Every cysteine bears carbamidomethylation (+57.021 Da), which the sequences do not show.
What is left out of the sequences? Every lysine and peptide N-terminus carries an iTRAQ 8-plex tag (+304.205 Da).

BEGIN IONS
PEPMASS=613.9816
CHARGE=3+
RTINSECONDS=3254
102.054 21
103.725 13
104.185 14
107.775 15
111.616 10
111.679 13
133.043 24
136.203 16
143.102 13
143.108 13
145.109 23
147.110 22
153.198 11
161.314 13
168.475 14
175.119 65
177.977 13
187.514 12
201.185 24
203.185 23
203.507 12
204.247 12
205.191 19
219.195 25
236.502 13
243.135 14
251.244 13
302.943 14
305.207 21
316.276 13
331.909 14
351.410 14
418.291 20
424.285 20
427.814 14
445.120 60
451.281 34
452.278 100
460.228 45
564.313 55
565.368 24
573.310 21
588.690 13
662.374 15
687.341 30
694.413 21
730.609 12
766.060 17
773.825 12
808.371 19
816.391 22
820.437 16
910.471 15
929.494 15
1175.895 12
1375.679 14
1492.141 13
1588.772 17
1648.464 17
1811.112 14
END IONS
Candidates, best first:
- FIEGCLENLGNNR, near certain, 99%
Modifications: only the fixed ones; Calculated mass: 1838.9252 Da; Error: -1.2 ppm; Backbone bonds with an ion: 9 of 12; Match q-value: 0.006; Precursor neutral mass: 1838.923 Da; Residues the ladder does not order: G4-C5, G10-N12
Ions assigned:
175.119	y1
460.228	y4
573.310	y5
687.341	y6
816.391	y7
929.494	y8
452.278	b1
565.368	b2
694.413	b3
424.285	a1
102.054	immonium E
133.043	immonium C(cam)

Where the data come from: The sample analysed here came from Rattus rattus. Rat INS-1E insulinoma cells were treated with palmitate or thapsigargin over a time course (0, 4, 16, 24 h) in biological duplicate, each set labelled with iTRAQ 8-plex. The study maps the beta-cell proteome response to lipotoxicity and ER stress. Conditions of this sample: material: INS-1E insulinoma cells; strain: INS-1E. Digest: trypsin. Tandem mass spectra were obtained on LTQ Orbitrap Velos by means of HCD fragmentation.